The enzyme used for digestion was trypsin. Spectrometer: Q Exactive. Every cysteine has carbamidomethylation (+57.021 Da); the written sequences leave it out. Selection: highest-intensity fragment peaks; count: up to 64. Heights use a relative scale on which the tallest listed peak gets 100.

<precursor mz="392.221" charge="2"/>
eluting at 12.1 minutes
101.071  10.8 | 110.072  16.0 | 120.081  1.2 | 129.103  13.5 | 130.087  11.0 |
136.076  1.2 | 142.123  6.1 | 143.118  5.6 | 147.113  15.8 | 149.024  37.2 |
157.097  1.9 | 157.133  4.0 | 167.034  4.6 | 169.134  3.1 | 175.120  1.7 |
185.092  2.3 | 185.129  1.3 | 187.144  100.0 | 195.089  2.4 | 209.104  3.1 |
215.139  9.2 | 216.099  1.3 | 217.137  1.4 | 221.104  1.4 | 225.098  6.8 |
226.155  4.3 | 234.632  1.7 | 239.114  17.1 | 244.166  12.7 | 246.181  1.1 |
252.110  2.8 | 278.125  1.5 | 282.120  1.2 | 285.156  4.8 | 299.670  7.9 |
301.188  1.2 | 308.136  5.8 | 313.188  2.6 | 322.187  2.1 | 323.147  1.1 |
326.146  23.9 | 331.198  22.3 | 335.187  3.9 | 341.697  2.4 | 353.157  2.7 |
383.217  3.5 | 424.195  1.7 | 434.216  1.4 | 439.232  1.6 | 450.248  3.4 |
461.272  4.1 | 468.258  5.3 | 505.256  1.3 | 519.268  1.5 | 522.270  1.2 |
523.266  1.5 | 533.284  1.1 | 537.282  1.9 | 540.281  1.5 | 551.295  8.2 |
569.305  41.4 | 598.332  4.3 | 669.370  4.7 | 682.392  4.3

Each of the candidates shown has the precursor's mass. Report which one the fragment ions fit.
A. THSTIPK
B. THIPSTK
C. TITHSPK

C
Compare the matched b and y ions: 7 for A, 5 for B and 11 for C.

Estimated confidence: 0.99
Identified fragments:
y1 147.11
y2 244.17
y3 331.20
y4 468.26
y4^2 234.63
y5 569.31
y5^2 285.16
y6 682.39
y6^2 341.70
b2 215.14
b5 540.28
y1-H2O 129.10
y1-NH3 130.09
y2-H2O 226.16
y3-H2O 313.19
y4-H2O 450.25
y5-H2O 551.30
b5-H2O 522.27
a2 187.14
parent-H2O^2 383.22
int SP-CO 157.10
int SP 185.09
int TH-H2O 221.10
int HS 225.10
int TH 239.11
int THS-H2O 308.14
int THS 326.15
int ITHS 439.23
immonium H 110.07